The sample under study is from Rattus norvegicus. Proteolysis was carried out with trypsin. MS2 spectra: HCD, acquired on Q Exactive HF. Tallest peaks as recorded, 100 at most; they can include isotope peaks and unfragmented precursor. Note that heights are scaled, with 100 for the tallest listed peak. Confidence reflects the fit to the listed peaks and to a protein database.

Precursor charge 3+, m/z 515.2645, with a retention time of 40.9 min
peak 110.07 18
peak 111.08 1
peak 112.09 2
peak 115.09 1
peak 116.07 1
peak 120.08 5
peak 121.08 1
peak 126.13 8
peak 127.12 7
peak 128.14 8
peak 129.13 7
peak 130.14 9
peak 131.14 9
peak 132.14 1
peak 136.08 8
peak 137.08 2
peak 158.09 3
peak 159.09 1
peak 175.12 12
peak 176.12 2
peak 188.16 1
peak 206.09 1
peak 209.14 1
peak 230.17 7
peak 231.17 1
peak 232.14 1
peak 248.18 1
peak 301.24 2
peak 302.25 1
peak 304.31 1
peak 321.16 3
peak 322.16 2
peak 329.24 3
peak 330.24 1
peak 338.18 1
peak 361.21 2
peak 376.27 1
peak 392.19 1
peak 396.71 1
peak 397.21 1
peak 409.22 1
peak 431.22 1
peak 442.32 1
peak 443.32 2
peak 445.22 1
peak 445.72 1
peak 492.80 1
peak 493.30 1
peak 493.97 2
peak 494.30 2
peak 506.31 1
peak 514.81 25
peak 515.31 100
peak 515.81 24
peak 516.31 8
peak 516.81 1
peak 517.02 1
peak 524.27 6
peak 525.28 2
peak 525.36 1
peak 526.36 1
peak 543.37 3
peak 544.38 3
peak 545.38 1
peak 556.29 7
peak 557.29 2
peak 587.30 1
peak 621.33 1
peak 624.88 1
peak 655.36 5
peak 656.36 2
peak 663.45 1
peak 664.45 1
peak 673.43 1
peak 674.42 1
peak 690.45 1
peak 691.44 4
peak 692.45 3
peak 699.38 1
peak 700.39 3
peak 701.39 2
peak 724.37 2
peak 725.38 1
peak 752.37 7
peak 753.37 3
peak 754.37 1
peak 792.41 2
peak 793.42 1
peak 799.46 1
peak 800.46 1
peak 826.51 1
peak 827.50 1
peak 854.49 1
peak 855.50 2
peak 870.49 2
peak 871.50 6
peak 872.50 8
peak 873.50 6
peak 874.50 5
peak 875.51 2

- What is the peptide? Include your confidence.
  [TMT6plex]-MYPMHVFAYR (99%)

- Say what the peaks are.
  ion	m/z
Imm-H	110.07
y1	175.12
reporter	131.14
reporter	130.14
Imm-Y	136.08
reporter	126.13
reporter	128.14
whole tag	230.17
reporter	127.12
b4	752.37
reporter	129.13
y4	556.29
b2	524.27
y5	655.36
Imm-F	120.08
y1-17	158.09
y2-17	321.16
b4 13C	753.37
y1 13C	176.12
y4 13C	557.29
Imm-R-17	112.09
a4	724.37
b1	361.21
y6	792.41
y5 13C	656.36
Imm-Y 13C	137.08
b2 13C	525.28
whole tag 13C	231.17
y6 13C	793.42
b5^2	445.22
y6^2	396.71
reporter 13C	132.14
Imm-F 13C	121.08
b4 13C2	754.37
y3	409.22
b3	621.33
Imm-H 13C	111.08
b5^2 13C	445.72
y2	338.18
y3-17	392.19
y6^2 13C	397.21
a4 13C	725.38